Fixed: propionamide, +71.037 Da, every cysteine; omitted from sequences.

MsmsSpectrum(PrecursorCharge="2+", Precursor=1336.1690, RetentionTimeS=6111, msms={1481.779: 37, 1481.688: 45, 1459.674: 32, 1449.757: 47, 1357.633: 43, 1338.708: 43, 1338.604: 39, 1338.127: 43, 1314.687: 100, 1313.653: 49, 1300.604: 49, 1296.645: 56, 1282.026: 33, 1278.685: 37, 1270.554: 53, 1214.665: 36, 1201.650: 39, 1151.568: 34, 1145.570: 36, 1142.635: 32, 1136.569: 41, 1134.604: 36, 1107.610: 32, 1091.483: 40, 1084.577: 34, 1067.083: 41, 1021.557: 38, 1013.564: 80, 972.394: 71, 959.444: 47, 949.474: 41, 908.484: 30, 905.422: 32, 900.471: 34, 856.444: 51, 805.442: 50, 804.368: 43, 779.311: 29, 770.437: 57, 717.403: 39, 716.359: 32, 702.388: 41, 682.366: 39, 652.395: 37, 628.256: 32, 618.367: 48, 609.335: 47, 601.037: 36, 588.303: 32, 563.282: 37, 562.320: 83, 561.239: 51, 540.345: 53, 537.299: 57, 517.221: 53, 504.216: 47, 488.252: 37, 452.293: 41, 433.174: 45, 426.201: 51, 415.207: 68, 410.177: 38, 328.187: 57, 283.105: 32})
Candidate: M(+15.99)GVEAVIALLEATPDTPACVVSLNGN
Probability: 30%
Alternatives: other (70%)
Precursor neutral mass: 2670.323 Da
Peak assignments: b4 at 433.174; b5 at 504.216; y7 at 702.388; b7 at 716.359; b9 at 900.471; b10 at 1013.564; b11 at 1142.635; y11 at 1145.570; b13 at 1314.687; y13 at 1357.633

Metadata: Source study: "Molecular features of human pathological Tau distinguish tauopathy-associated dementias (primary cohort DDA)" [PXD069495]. Source species: Homo sapiens. The sample: material: cerebral cortex; clinical group: chronic traumatic encephalopathy; extract: sarkosyl-insoluble fraction. The digest was prepared with trypsin. Instrument for these spectra: timsTOF Pro.